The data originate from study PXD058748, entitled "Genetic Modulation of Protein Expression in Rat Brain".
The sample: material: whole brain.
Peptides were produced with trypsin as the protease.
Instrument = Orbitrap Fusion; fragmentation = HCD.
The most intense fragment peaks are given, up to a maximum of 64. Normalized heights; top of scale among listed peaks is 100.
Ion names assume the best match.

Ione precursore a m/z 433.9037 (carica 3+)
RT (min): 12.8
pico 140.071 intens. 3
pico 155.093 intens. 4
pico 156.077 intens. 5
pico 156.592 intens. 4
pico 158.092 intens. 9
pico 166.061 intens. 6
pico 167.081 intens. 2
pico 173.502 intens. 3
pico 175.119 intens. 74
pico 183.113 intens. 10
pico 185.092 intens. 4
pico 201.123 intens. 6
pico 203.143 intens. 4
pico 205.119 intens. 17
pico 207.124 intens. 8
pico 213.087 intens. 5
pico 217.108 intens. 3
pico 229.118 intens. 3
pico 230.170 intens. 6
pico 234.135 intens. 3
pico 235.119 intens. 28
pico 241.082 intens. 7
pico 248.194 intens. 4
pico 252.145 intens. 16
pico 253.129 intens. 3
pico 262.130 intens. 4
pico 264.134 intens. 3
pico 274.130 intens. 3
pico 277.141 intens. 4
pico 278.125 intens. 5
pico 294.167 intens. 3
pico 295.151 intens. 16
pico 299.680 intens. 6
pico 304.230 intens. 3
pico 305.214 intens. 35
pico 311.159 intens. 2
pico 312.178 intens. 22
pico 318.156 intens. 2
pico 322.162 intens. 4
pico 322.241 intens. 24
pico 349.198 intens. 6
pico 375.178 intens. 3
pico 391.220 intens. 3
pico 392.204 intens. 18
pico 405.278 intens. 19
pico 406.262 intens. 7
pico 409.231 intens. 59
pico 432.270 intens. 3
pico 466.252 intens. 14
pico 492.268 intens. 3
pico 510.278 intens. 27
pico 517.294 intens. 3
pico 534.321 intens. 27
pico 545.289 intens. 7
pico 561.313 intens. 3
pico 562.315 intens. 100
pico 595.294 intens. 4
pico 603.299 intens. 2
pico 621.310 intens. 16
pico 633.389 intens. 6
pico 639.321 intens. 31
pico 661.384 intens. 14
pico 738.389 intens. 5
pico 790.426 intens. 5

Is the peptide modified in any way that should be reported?
Yes, report a TMTpro tag on the N-terminus.

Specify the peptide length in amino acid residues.
Residues: 8.

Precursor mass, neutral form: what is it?
The m/z less the proton mass (1.00728), all multiplied by 3, is 1298.689 Da.

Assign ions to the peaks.
y1 175.119, y2 312.178, y2++ 156.592, y3 409.231, y3++ 205.119, y4 510.278, y5 639.321, y6 738.389, b2 562.315, b3 661.384, b4 790.426, y1-NH3 158.092, y2-H2O 294.167, y2-NH3 295.151, y3-H2O 391.220, y3-NH3 392.204, y4-H2O 492.268, y5-H2O 621.310, y5-H2O++ 311.159, b2-NH3 545.289, a1 405.278, a2 534.321, a3 633.389, internal-EV-CO 201.123, internal-PH-CO 207.124, internal-EV 229.118, internal-PH 235.119, cleaved tag 305.214

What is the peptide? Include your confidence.
(tmtpro)-QEVETPHR (near certain)